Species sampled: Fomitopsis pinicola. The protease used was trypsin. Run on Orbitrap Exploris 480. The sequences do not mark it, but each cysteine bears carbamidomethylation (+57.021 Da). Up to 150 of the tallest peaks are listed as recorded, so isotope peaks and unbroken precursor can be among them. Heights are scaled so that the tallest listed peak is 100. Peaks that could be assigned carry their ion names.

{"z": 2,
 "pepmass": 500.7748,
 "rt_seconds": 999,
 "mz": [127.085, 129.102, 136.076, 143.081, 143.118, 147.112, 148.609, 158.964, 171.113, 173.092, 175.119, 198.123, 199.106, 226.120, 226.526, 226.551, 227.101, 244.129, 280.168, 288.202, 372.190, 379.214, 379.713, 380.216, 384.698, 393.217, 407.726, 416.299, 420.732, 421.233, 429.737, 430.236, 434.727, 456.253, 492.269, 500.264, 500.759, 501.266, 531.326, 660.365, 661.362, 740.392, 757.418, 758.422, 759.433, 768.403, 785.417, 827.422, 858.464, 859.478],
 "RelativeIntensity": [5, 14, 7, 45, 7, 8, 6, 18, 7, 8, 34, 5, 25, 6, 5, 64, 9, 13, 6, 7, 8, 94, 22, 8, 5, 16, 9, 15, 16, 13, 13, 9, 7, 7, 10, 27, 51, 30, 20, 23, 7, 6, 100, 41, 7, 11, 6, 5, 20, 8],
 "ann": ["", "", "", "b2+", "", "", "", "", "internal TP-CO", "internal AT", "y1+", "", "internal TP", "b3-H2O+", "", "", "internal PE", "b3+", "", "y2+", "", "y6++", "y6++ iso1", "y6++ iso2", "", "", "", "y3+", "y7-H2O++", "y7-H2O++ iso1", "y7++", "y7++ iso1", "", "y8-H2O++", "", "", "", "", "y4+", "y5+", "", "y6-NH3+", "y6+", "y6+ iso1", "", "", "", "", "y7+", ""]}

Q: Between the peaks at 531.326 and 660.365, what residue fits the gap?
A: A gap of 129.039 fits glutamate (E), residue mass 129.043.

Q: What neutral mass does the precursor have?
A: With 1.00728 as the proton mass, (m/z − 1.00728) × 2 = 999.535 Da.

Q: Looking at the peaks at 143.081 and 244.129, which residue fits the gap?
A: Peak-to-peak difference 101.048; matches threonine (T), residue mass 101.048.

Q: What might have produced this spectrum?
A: AATPEDKIR
Conf.: confident
Alternative assignments: none